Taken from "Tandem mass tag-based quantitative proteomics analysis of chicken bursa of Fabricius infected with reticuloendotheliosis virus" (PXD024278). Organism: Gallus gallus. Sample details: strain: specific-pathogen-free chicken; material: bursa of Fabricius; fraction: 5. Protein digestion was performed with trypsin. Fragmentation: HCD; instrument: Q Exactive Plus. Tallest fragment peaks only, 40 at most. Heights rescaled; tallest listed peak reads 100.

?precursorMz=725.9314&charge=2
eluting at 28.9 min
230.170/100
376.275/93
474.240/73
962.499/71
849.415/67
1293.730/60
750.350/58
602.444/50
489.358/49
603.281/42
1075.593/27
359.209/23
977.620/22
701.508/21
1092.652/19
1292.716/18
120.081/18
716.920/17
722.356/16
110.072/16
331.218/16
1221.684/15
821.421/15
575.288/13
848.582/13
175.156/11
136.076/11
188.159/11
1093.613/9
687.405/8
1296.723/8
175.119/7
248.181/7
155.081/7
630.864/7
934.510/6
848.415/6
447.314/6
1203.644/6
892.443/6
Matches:
  [TMT6plex]-EN[Deamidated]EFVLLK[TMT6plex] | 0.40
  [TMT6plex]-EN[Deamidated]EFVLIK[TMT6plex] | 0.40
  [TMT6plex]-EN[Deamidated]EFVILK[TMT6plex] | 0.20
The I/L forms fit the peaks equally well.
Precursor neutral mass: 1449.848 Da
Interpreted peaks (best match): 120.081 [imm F], 230.170 [cleaved tag], 331.218 [a1], 359.209 [b1], 376.275 [y1], 474.240 [b2], 489.358 [y2], 575.288 [a3], 602.444 [y3], 603.281 [b3], 701.508 [y4], 716.920 [parent-18^2], 722.356 [a4], 750.350 [b4], 821.421 [a5], 848.582 [y5], 849.415 [b5], 934.510 [a6], 962.499 [b6], 977.620 [y6], 1075.593 [b7], 1092.652 [y7]